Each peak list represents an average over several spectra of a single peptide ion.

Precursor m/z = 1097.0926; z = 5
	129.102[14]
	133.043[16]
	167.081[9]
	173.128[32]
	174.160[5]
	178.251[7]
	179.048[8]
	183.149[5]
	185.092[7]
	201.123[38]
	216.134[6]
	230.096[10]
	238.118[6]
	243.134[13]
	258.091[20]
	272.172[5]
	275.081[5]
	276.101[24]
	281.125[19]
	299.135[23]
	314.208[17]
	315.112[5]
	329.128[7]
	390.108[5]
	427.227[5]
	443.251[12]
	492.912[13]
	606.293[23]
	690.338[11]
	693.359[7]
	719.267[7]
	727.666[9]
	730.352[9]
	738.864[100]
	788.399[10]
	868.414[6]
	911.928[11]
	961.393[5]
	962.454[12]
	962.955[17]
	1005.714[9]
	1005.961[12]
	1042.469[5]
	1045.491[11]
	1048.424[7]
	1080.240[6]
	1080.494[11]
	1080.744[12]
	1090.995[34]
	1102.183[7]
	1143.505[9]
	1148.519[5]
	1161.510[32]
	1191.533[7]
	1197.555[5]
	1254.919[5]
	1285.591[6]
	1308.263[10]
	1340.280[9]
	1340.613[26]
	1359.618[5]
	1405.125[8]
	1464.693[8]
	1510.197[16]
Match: LLESEDC(cam)NLPSNPC(cam)ATTNAC(cam)SKPIGPC(cam)LSNPC(cam)TSC(cam)VPPAPC(cam)TPC(cam)APRPR [0.90]
Elemental formula: C223H362N68O77S8
Theoretical neutral mass: 5480.4267 Da
Explained intensity: 48%
Cleavages seen: 16 of 48
Protein's organism: Homo sapiens
Stretches of unproven order: L1-S4, E5-N8, L9-K22, P23-I24, G25-L28, S29-N30, P38-A39, P40-T42, P43-R47, P48-R49
Peaks accounted for: 133.043 (immonium C(cam)) | 272.172 (y2) | 281.125 (internal-PSN-H2O) | 299.135 (internal-PSN) | 315.112 (internal-GPC(cam)) | 329.128 (internal-PC(cam)A) | 390.108 (internal-DC(cam)N) | 427.227 (y7 2+) | 443.251 (b4) | 492.912 (y13 3+) | 606.293 (y10 2+) | 690.338 (y12 2+) | 727.666 (y19 3+) | 730.352 (y13-NH3 2+) | 738.864 (y13 2+) | 788.399 (y14 2+) | 868.414 (y15 2+) | 911.928 (y16 2+) | 961.393 (b8) | 962.454 (y17 2+) | 962.955 (y17 2+ iso1) | 1042.469 (y18 2+) | 1090.995 (y19 2+) | 1191.533 (y21 2+) | 1405.125 (y25 2+) | 1510.197 (y27 2+)

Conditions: organism=Homo sapiens. The fragments were produced by HCD.